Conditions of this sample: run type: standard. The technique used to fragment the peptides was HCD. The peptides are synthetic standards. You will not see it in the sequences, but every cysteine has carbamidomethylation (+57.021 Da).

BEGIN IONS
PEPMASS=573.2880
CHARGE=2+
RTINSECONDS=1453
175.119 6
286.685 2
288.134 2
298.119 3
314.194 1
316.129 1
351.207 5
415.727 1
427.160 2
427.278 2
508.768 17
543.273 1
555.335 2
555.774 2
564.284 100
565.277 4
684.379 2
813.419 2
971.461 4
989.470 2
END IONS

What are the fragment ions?
| m/z | ion |
|---|---|
| 564.28 | precursor-H2O^2 |
| 508.77 | y7^2 |
| 175.12 | y1 |
| 351.21 | y5^2 |
| 971.46 | b7 |
| 298.12 | b2-H2O |
| 813.42 | y6-NH3 |
| 286.69 | y4^2 |
| 684.38 | y5-NH3 |
| 555.34 | y4-NH3 |
| 427.28 | y3-NH3 |
| 427.16 | b3-H2O |
| 288.13 | a2 |
| 314.19 | y2-NH3 |
| 316.13 | b2 |
| 415.73 | y6^2 |

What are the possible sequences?
EWEEQLRR
Confidence: 99%